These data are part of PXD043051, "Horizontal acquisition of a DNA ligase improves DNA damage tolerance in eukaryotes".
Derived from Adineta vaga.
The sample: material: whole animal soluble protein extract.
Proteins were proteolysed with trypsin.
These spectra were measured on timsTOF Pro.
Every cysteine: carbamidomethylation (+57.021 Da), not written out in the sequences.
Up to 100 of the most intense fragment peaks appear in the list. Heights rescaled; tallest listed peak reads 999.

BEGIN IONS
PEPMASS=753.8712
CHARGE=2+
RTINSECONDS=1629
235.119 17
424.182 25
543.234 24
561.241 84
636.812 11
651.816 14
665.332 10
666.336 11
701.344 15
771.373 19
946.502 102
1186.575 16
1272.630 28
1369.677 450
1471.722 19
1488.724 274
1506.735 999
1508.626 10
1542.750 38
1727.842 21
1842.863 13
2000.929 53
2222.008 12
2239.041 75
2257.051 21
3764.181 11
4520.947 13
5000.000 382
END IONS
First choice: HPPNDPIAPETYR
How sure: 0.90
Formula: C67H99N19O21 | Calculated monoisotopic mass: 1505.7263 Da | Precursor mass error: +1.0 ppm | Intensity explained: 64% | Bonds covered: 5 of 12 | Observed mass: 1505.728 Da | Residues whose order the peaks leave open: P3-D5, P6-I7, P9-R13
Peak assignments:
235.119  b2+
424.182  internal-PPND
543.234  b5-H2O+
561.241  b5+
636.812  y11++
665.332  y5+
771.373  b7+
946.502  y8+
1272.630  y11+
1369.677  y12+
1506.735  precursor+